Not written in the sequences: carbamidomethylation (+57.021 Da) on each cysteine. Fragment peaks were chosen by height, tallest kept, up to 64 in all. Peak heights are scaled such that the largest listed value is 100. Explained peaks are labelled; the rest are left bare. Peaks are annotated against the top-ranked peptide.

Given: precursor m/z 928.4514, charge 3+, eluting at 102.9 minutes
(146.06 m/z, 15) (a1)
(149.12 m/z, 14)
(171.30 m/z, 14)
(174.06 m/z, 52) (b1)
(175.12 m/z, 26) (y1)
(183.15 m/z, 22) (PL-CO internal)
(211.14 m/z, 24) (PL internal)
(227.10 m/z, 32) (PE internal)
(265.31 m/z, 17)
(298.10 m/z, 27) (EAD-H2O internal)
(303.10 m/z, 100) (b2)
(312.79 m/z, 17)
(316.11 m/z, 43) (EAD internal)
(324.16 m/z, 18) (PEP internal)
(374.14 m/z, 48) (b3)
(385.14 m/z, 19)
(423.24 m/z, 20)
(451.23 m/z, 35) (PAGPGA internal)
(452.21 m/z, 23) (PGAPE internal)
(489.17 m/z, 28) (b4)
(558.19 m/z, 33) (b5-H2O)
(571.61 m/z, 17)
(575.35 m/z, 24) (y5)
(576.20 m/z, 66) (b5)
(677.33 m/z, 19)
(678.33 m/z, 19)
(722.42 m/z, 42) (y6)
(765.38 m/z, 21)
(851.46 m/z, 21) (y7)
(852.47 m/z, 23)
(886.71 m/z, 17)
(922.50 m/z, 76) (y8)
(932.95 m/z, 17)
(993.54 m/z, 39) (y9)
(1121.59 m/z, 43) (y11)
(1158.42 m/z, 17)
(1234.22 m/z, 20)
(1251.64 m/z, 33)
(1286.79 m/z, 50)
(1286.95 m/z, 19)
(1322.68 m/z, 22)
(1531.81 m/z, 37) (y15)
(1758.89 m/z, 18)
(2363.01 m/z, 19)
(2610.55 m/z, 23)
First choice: [+42.0106]-MEADSPAGPGAPEPLAEGAAAEFSSLLR
Confidence: probable
Elemental formula: C120H187N31O43S; Mass error: +7.3 ppm; Intensity explained: 66%; Protein match: Solute carrier family 35 member F2 (SLC35F2, Q8IXU6); Protein positions: 1-28; Species: Homo sapiens; Neutral mass: 2782.332 Da; Order not shown by the fragments: P6-E13, P14-E17, G18-A19, S24-L27

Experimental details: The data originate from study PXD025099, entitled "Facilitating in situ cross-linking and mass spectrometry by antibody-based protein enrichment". The specimen is from Homo sapiens. Conditions of this sample: treatment: no cross-linker; extract: anti-CCT antibody immunoprecipitation. The sample was digested using trypsin. MS instrument: Q Exactive HF | fragmentation: HCD.